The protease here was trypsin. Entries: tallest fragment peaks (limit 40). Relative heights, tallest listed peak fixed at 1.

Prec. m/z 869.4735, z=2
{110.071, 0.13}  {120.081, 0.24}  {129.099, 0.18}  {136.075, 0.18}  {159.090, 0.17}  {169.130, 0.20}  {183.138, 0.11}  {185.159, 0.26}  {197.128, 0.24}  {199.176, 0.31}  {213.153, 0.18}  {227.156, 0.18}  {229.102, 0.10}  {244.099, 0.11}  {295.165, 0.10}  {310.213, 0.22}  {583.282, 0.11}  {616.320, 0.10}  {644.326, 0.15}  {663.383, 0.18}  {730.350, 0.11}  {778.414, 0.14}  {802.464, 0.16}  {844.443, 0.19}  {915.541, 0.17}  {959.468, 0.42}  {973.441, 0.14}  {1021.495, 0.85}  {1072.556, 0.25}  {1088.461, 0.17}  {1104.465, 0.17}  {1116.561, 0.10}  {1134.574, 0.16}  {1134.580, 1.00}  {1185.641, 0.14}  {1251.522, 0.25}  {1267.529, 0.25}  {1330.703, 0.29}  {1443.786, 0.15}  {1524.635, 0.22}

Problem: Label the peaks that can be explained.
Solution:
* 295.165 = y2 +IY
* 663.383 = b6
* 778.414 = b7 +D
* 1021.495 = b9 +QD
* 1134.580 = b10 +L
* 616.320 = b11^2 +P
* 1330.703 = b12 +V
* 1443.786 = b13 +L
* 1116.561 = b10-H2O
* 310.213 = int LPV
* 110.071 = Imm-H
* 136.075 = Imm-Y

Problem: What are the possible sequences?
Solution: HVAELLDQDLPVLIY
Confidence in the match: 0.99

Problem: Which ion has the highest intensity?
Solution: The signal at m/z 1134.580 is annotated b10: the first 10 residues (HVAELLDQDL), charge 1+.

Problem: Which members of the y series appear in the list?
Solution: y2.

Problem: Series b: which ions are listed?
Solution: b6, b7, b9, b10, b11, b12 and b13.